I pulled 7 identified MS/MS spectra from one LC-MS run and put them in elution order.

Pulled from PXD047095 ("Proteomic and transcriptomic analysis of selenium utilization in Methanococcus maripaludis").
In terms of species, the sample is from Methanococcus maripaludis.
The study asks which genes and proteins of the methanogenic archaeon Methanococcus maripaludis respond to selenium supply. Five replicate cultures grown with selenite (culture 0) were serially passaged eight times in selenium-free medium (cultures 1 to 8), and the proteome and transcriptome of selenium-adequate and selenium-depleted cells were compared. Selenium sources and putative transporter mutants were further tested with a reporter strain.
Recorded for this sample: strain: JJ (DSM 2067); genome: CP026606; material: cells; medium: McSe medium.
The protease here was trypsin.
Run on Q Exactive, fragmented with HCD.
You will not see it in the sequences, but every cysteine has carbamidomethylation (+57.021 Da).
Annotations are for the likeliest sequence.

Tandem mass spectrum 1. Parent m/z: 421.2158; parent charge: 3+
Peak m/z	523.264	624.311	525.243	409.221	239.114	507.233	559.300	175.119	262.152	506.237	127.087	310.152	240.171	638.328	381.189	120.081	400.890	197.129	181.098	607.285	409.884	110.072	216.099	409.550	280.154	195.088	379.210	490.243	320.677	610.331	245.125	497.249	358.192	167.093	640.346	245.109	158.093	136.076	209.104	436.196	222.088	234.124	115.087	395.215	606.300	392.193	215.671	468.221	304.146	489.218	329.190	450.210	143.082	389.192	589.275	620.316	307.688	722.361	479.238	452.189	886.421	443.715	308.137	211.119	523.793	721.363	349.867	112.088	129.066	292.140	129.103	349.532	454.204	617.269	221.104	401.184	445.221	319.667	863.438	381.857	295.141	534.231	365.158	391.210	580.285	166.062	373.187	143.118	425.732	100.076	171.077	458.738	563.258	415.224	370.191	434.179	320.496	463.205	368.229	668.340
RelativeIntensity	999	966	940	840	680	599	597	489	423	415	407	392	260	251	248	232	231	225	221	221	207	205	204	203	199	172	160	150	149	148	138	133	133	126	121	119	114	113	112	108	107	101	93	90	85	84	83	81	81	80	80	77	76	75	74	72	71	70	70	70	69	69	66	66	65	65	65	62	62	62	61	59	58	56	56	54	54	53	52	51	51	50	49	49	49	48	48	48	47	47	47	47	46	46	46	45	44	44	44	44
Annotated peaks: 175.119 = y1 | 262.152 = y2 | 409.221 = y3 | 523.264 = y4 | 624.311 = y5 | 239.114 = b2 | 310.152 = b3 | 381.189 = b4 | 468.221 = b5 | 525.243 = b6 | 638.328 = b7 | 319.667 = b7 2+ | 370.191 = b8 2+ | 158.093 = y1-NH3 | 245.125 = y2-NH3 | 391.210 = y3-H2O | 392.193 = y3-NH3 | 506.237 = y4-NH3 | 606.300 = y5-H2O | 607.285 = y5-NH3 | 304.146 = y5-NH3 2+ | 863.438 = y8-H2O | 221.104 = b2-H2O | 292.140 = b3-H2O | 450.210 = b5-H2O | 507.233 = b6-H2O | 620.316 = b7-H2O | 721.363 = b8-H2O | 211.119 = a2 | 497.249 = a6 | 610.331 = a7 | 115.087 = int AA-CO | 143.082 = int AA | 209.104 = int HA | 216.099 = int TN | 110.072 = Imm-H | 112.088 = Imm-R-NH3 | 120.081 = Imm-F
Plausible peptides:
#1 THAASGITNFSR - confident, 99%
Matched intensity: 60%
Cleavages seen: 10 of 11
Order not shown by the fragments: T1-H2

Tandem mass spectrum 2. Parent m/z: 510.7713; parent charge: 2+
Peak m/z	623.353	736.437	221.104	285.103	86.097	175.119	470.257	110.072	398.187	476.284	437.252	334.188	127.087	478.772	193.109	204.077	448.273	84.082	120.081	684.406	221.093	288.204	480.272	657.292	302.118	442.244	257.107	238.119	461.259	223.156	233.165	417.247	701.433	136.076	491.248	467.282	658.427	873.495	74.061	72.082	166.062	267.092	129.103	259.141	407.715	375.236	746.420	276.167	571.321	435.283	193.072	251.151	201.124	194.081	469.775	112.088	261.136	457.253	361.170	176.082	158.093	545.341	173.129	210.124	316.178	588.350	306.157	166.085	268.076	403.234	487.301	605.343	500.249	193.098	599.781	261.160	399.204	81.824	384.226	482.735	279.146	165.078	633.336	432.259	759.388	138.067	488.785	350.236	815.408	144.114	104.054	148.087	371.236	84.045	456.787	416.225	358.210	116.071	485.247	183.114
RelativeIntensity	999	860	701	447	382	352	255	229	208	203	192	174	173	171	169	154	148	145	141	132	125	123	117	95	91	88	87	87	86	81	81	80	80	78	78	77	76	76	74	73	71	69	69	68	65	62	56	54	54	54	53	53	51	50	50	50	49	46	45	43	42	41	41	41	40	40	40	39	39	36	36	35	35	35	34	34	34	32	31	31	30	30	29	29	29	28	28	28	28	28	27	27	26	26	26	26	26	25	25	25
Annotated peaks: 175.119 = y1 | 276.167 = y2 | 375.236 = y3 | 476.284 = y4 | 623.353 = y5 | 736.437 = y6 | 873.495 = y7 | 437.252 = y7 2+ | 285.103 = b2 | 398.187 = b3 | 158.093 = y1-NH3 | 259.141 = y2-NH3 | 358.210 = y3-NH3 | 605.343 = y5-H2O | 221.104 = b2-CH4SO | 267.092 = b2-H2O | 334.188 = b3-CH4SO | 257.107 = a2 | 478.772 = precursor-CH4SO 2+ | 173.129 = int TV-CO | 183.114 = int TV-H2O | 201.124 = int TV | 223.156 = int HI-CO | 233.165 = int IF-CO | 251.151 = int HI | 261.160 = int IF | 72.082 = Imm-V | 74.061 = Imm-T | 86.097 = Imm-L/I | 104.054 = Imm-M | 110.072 = Imm-H | 112.088 = Imm-R-NH3 | 120.081 = Imm-F
Plausible peptides:
#1 M[+15.9949]HIFTVTR - confident, 99%
Matched intensity: 59%
Cleavages seen: 7 of 7
Order not shown by the fragments: none

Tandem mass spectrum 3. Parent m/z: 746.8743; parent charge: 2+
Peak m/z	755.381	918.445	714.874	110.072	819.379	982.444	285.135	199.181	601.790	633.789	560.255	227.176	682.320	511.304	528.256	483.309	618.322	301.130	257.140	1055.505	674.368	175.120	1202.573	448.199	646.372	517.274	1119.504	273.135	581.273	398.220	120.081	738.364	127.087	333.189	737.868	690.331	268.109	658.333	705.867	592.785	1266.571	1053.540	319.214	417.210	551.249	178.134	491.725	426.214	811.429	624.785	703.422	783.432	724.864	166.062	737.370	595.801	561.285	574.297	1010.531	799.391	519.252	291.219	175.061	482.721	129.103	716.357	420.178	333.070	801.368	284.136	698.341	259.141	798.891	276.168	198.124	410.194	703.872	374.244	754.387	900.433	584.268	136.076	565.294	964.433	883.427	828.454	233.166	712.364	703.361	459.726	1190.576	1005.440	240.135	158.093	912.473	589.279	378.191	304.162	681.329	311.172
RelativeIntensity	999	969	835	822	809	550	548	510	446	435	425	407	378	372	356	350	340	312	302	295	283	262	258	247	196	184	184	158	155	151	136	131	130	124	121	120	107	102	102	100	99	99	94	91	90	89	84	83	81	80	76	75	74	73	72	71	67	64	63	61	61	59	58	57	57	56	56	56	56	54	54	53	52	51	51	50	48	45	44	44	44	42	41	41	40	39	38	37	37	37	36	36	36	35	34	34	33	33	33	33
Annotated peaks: 175.120 = y1 | 276.168 = y2 | 581.273 = y5 | 682.320 = y6 | 819.379 = y7 | 410.194 = y7 2+ | 982.444 = y8 | 491.725 = y8 2+ | 1119.504 = y9 | 560.255 = y9 2+ | 1266.571 = y10 | 633.789 = y10 2+ | 690.331 = y11 2+ | 227.176 = b2 | 374.244 = b3 | 511.304 = b4 | 674.368 = b5 | 811.429 = b6 | 912.473 = b7 | 158.093 = y1-NH3 | 259.141 = y2-NH3 | 517.274 = y5-CH4SO | 618.322 = y6-CH4SO | 755.381 = y7-CH4SO | 801.368 = y7-H2O | 918.445 = y8-CH4SO | 964.433 = y8-H2O | 459.726 = y8-CH4SO 2+ | 482.721 = y8-H2O 2+ | 1055.505 = y9-CH4SO | 528.256 = y9-CH4SO 2+ | 551.249 = y9-H2O 2+ | 1202.573 = y10-CH4SO | 601.790 = y10-CH4SO 2+ | 624.785 = y10-H2O 2+ | 658.333 = y11-CH4SO 2+ | 681.329 = y11-H2O 2+ | 199.181 = a2 | 483.309 = a4 | 646.372 = a5 | 783.432 = a6 | 714.874 = precursor-CH4SO 2+ | 737.868 = precursor-H2O 2+ | 738.364 = precursor-NH3 2+ | 257.140 = int FH-CO | 273.135 = int HY-CO | 285.135 = int FH | 301.130 = int HY | 398.220 = int IFH | 448.199 = int FHY | 561.285 = int IFHY | 110.072 = Imm-H | 120.081 = Imm-F | 136.076 = Imm-Y
Plausible peptides:
#1 IIFHYHTGTM[+15.9949]TR - confident, 99%
Matched intensity: 83%
Cleavages seen: 9 of 11
Order not shown by the fragments: G8-M10

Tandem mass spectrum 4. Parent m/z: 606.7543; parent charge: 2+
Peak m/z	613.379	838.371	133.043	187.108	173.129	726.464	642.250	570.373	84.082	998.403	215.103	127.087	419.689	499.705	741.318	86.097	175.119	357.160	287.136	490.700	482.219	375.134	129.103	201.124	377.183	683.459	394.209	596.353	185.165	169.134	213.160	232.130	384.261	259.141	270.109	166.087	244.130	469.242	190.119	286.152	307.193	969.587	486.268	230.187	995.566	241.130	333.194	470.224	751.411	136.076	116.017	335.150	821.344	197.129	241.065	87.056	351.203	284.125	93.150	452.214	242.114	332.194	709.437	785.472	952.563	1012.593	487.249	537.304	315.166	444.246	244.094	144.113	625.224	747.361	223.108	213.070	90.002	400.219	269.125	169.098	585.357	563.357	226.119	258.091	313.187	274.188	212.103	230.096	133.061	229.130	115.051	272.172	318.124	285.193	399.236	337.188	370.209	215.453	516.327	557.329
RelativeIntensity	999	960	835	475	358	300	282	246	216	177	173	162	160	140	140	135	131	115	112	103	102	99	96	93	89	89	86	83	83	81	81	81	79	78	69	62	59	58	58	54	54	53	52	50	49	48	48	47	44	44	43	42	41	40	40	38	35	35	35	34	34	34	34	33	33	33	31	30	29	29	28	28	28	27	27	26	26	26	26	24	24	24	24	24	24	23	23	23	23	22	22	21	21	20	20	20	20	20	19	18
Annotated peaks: 175.119 = y1 | 335.150 = y2 | 482.219 = y3 | 642.250 = y4 | 741.318 = y5 | 838.371 = y6 | 419.689 = y6 2+ | 998.403 = y7 | 499.705 = y7 2+ | 215.103 = b2 | 375.134 = b3 | 318.124 = y2-NH3 | 625.224 = y4-NH3 | 821.344 = y6-NH3 | 187.108 = a2 | 357.160 = int VCP | 133.043 = Imm-C(cam)
Plausible peptides:
#1 DVCPVCFCR - confident, 99%
Matched intensity: 40%
Cleavages seen: 7 of 8
Order not shown by the fragments: D1-V2

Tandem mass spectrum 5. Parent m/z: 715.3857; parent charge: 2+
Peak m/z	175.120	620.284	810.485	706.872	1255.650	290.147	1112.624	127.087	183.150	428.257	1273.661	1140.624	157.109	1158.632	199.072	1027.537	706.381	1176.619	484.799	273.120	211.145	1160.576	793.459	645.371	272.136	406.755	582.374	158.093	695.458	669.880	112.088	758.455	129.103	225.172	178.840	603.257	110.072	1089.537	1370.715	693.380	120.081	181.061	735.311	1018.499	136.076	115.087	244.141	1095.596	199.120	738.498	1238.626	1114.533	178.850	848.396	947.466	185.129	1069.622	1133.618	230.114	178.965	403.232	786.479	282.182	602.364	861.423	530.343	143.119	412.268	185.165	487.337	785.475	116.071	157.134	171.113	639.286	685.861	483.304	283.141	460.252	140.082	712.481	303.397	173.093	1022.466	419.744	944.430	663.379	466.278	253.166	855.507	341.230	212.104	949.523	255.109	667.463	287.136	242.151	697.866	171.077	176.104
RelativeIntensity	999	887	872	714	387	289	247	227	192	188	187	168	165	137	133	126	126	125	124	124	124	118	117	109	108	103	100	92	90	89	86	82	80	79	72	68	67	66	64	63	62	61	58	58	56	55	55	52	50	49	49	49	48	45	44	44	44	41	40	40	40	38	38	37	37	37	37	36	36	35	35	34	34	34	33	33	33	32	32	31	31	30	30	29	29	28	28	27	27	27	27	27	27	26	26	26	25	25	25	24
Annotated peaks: 175.120 = y1 | 290.147 = y2 | 403.232 = y3 | 460.252 = y4 | 620.284 = y5 | 735.311 = y6 | 848.396 = y7 | 947.466 = y8 | 1018.499 = y9 | 1089.537 = y10 | 1160.576 = y11 | 1273.661 = y12 | 341.230 = b3 | 412.268 = b4 | 483.304 = b5 | 582.374 = b6 | 695.458 = b7 | 810.485 = b8 | 1027.537 = b10 | 1140.624 = b11 | 1255.650 = b12 | 157.109 = y1-H2O | 158.093 = y1-NH3 | 272.136 = y2-H2O | 273.120 = y2-NH3 | 603.257 = y5-NH3 | 253.166 = b2-NH3 | 466.278 = b5-NH3 | 793.459 = b8-NH3 | 1238.626 = b12-NH3 | 667.463 = a7 | 1112.624 = a11 | 706.381 = precursor-H2O 2+ | 706.872 = precursor-NH3 2+ | 143.119 = int AV-CO | 157.134 = int IA-CO | 171.113 = int AV | 185.129 = int IA | 242.151 = int AAV | 112.088 = Imm-R-NH3
Plausible peptides:
#1 RIAAAVLDCGIDR - confident, 99%
Matched intensity: 65%
Cleavages seen: 12 of 12
Order not shown by the fragments: none

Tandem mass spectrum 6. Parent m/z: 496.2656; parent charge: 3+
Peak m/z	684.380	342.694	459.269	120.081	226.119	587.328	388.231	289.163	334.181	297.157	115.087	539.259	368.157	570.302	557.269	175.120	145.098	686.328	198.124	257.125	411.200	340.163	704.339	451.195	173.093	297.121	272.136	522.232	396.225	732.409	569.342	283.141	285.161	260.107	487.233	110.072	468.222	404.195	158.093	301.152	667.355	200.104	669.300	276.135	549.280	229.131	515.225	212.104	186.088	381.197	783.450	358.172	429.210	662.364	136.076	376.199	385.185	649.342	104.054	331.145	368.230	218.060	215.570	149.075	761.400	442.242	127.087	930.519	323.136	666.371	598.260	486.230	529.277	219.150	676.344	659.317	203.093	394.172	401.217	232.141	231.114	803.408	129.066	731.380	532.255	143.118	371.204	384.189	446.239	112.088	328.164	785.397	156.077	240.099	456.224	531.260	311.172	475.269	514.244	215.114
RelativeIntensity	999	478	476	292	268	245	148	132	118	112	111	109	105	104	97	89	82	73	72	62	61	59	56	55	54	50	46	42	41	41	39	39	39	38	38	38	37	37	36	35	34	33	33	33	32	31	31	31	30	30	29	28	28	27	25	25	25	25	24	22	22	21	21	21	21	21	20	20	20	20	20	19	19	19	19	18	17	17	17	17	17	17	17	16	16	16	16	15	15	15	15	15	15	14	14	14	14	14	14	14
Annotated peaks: 175.120 = y1 | 232.141 = y2 | 289.163 = y3 | 388.231 = y4 | 459.269 = y5 | 587.328 = y6 | 684.380 = y7 | 342.694 = y7 2+ | 783.450 = y8 | 930.519 = y9 | 173.093 = b2 | 301.152 = b3 | 358.172 = b4 | 429.210 = b5 | 486.230 = b6 | 557.269 = b7 | 704.339 = b8 | 803.408 = b9 | 158.093 = y1-NH3 | 215.114 = y2-NH3 | 272.136 = y3-NH3 | 371.204 = y4-NH3 | 442.242 = y5-NH3 | 570.302 = y6-NH3 | 667.355 = y7-NH3 | 334.181 = y7-NH3 2+ | 649.342 = y14-NH3 2+ | 283.141 = b3-H2O | 340.163 = b4-H2O | 411.200 = b5-H2O | 468.222 = b6-H2O | 539.259 = b7-H2O | 686.328 = b8-H2O | 785.397 = b9-H2O | 145.098 = a2 | 401.217 = a5 | 529.277 = a7 | 676.344 = a8 | 129.066 = int GA | 186.088 = int QG | 198.124 = int PQ-CO | 200.104 = int AQ | 226.119 = int PQ | 257.125 = int AQG | 276.135 = int GAF | 297.157 = int PQA | 328.164 = int AQGA | 396.225 = int VPQA | 112.088 = Imm-R-NH3 | 120.081 = Imm-F
Plausible peptides:
#1 TAQGAGAFVPQAVGGR - confident, 99%
Matched intensity: 78%
Cleavages seen: 14 of 15
Order not shown by the fragments: T1-A2

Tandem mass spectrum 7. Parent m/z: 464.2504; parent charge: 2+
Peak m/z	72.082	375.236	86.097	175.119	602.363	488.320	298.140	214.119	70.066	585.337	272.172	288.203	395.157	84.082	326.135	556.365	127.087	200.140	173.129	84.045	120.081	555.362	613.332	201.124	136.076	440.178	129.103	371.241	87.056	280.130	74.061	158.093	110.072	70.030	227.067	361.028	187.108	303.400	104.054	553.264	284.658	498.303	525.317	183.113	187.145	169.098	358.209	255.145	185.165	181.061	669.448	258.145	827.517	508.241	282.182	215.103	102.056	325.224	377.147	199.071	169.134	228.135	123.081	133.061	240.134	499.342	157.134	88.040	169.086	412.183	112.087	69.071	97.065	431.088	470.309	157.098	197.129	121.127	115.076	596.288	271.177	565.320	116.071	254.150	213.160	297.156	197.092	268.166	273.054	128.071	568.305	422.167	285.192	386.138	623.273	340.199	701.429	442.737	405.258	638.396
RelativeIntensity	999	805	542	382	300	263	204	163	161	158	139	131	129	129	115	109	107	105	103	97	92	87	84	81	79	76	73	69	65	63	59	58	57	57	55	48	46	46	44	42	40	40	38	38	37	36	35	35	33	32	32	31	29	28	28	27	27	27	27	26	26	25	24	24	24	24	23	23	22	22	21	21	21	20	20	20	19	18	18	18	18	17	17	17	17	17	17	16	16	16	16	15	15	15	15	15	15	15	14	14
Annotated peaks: 175.119 = y1 | 288.203 = y2 | 375.236 = y3 | 488.320 = y4 | 602.363 = y5 | 701.429 = y6 | 227.067 = b2 | 326.135 = b3 | 440.178 = b4 | 553.264 = b5 | 158.093 = y1-NH3 | 271.177 = y2-NH3 | 358.209 = y3-NH3 | 470.309 = y4-H2O | 585.337 = y5-NH3 | 422.167 = b4-H2O | 623.273 = b6-NH3 | 84.045 = a1 | 199.071 = a2 | 298.140 = a3 | 412.183 = a4 | 173.129 = int IS-CO | 183.113 = int IS-H2O | 187.108 = int DV-CO | 200.140 = int NI-CO | 201.124 = int IS | 214.119 = int VN | 215.103 = int DV | 228.135 = int NI | 72.082 = Imm-V | 86.097 = Imm-L/I | 87.056 = Imm-N | 88.040 = Imm-D | 112.087 = Imm-R-NH3
Plausible peptides:
#1 [-17.0265]-QDVNISIR - confident, 99%
Matched intensity: 65%
Cleavages seen: 6 of 7
Order not shown by the fragments: Q1-D2